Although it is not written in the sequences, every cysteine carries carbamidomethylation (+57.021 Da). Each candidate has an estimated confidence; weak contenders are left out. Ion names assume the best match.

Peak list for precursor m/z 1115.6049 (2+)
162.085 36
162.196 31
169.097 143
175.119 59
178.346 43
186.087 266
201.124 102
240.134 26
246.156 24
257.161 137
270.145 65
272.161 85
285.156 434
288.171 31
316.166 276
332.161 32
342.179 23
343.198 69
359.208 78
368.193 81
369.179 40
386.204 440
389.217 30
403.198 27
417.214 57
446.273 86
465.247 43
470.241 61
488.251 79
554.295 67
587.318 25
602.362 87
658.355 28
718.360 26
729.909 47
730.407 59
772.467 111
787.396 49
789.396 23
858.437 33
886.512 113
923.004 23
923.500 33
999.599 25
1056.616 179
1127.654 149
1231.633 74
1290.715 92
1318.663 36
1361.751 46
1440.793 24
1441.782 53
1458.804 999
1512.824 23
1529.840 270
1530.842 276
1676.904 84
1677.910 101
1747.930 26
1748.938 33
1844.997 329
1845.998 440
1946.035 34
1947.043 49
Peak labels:
mz,ion
175.119,y1 +R
246.156,y2 +A
446.273,y4 +SL
602.362,y6 +GV
772.467,y8 +GL
886.512,y9 +N
999.599,y10 +I
1056.616,y11 +G
1127.654,y12 +A
1290.715,y13 +Y
1361.751,y14 +A
1458.804,y15 +P
729.909,y15^2+
1529.840,y16 +A
1676.904,y17 +F
1844.997,y19 +PA
923.004,y19^2+
1946.035,y20 +T
186.087,b2 +[Carbamyl]-AA
285.156,b3 +V
386.204,b4 +T
554.295,b6 +PA
1440.793,y15-H2O
1441.782,y15-NH3
1512.824,y16-NH3
368.193,b4-H2O
465.247,b5-H2O
257.161,a3
169.097,internal PA
201.124,internal VT
240.134,internal APA
270.145,internal TPA
272.161,internal AVT
316.166,internal PAF
332.161,internal PAY
342.179,internal GING
403.198,internal APAY
417.214,internal TPAF
730.407,y15^2+ iso1
923.500,y19^2+ iso1
1530.842,y16 iso1
1677.910,y17 iso1
1845.998,y19 iso1
1947.043,y20 iso1
Match: [Carbamyl]-AAVTPAFAPAYAGINGLGVSLAR
Probability: 90%
Modified residues: carbamylation on the N-terminus | Elemental formula: C101H160N28O29 | Intensity explained: 88% | Backbone bonds with an ion: 17 of 22 | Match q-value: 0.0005 | Residues whose order the peaks leave open: A1-A2, P5-A6, G16-L17, G18-V19, S20-L21

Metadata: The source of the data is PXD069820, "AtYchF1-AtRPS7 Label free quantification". The biological source of the sample is Arabidopsis thaliana. Sample conditions: material: whole seedlings; time: 11 days old. The digesting enzyme was trypsin. The instrument was Orbitrap Fusion Lumos, and the fragmentation method was HCD.